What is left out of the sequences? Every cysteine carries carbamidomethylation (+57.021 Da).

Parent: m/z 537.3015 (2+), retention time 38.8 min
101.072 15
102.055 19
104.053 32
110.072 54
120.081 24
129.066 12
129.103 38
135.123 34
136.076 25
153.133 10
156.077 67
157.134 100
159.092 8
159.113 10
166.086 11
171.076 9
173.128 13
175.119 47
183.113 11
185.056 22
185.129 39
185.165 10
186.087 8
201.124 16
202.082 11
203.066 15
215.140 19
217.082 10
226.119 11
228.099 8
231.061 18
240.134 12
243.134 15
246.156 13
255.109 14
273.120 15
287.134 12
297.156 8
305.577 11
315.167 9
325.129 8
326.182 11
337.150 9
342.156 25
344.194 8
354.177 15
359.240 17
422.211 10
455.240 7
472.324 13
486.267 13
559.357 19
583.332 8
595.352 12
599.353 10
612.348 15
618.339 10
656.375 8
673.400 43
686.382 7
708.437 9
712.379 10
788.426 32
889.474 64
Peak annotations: 157.134 (a2), 889.474 (y8), 175.119 (y1), 673.400 (y6), 185.129 (b2), 788.426 (y7), 559.357 (y5), 359.240 (y3), 472.324 (y4), 246.156 (y2), 315.167 (int NSL), 656.375 (y6-NH3), 297.156 (int NSL-H2O)
Peptide candidates: {"ALTDNSLIAR": "very high"}
Modifications: none
Chemical formula: C45H80N14O16
Monoisotopic mass: 1072.5877 Da
Error: +0.7 ppm
Matched intensity: 34%
Backbone bonds with an ion: 8 of 9
Peptide ends: one end was not made by the enzyme
Stretches of unproven order: A1-L2

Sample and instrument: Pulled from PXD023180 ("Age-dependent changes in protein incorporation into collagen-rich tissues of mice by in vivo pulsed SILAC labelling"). Sample organism: Mus musculus. Recorded for this sample: treatment: pulsed SILAC heavy lysine diet. The protein sample was treated with trypsin for digestion. Note that fragmentation was by HCD.